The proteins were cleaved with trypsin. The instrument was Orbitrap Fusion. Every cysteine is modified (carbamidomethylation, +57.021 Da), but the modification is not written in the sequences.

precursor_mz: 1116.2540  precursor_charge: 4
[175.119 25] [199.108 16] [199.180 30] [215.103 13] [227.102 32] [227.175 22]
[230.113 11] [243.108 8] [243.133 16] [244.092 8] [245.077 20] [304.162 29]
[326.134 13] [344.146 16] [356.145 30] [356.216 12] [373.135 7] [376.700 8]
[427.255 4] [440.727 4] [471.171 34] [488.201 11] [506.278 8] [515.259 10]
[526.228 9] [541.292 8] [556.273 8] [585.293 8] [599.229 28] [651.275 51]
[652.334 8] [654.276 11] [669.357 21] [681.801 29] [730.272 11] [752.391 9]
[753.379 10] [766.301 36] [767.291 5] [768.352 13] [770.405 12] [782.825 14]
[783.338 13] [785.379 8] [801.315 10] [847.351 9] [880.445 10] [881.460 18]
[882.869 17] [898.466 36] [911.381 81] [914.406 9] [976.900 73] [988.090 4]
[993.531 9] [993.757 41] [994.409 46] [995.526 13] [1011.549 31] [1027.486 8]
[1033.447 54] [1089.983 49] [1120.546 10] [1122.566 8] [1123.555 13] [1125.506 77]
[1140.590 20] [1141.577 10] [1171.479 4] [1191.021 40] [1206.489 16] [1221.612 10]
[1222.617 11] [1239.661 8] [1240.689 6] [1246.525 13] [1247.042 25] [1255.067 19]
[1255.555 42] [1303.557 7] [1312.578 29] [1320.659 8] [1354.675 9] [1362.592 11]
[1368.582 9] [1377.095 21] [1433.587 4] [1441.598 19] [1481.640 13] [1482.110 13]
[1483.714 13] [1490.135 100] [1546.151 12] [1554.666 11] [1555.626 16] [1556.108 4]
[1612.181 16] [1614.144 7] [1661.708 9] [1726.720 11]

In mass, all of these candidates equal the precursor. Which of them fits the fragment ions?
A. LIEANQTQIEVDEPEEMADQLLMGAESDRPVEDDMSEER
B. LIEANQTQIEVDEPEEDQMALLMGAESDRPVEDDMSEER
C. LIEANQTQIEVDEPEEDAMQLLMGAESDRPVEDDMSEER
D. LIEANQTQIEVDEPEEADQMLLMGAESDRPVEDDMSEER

Pick B, LIEANQTQIEVDEPEEDQMALLMGAESDRPVEDDMSEER.

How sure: 0.99
Ions assigned: [(1490.135, "y26^2"), (911.381, "y16^2"), (1125.506, "y20^2"), (976.900, "y17^2"), (1033.447, "y18^2"), (651.275, "y5"), (1089.983, "y19^2"), (993.757, "y26^3"), (1191.021, "y21^2"), (766.301, "y6"), (898.466, "b8"), (471.171, "int DEPE"), (227.102, "int EP"), (1011.549, "b9"), (199.180, "a2"), (356.145, "int EPE"), (1312.578, "y23^2"), (304.162, "y2"), (681.801, "y11^2"), (599.229, "int PEEDQ"), (175.119, "y1"), (227.175, "b2"), (1377.095, "y24^2"), (669.357, "b6"), (1140.590, "b10"), (245.077, "int DE"), (1255.067, "y22^2"), (1441.598, "y25^2"), (882.869, "y15^2"), (243.133, "int IE"), (199.108, "int EP-28"), (1612.181, "y28^2"), (344.146, "int EVD"), (1206.489, "y10"), (782.825, "y13^2"), (326.134, "int EVD-18"), (1246.525, "y22-17^2"), (215.103, "int VD"), (1483.714, "b13"), (1481.640, "y26-17^2"), (1123.555, "b10-17"), (770.405, "b7"), (356.216, "b3"), (1546.151, "y27-17^2"), (1222.617, "b11-17"), (730.272, "int PEEDQM"), (1362.592, "y11"), (1554.666, "y27^2"), (230.113, "int QT"), (880.445, "b8-18"), (753.379, "b7-17"), (847.351, "y14^2"), (993.531, "b9-18"), (1354.675, "b12"), (752.391, "b7-18"), (1368.582, "y24-17^2"), (1661.708, "y29^2"), (652.334, "b6-17"), (244.092, "int DQ"), (1122.566, "b10-18"), (243.108, "int NQ"), (541.292, "b5"), (1239.661, "b11"), (1303.557, "y23-18^2"), (373.135, "int EDQ"), (427.255, "b4")]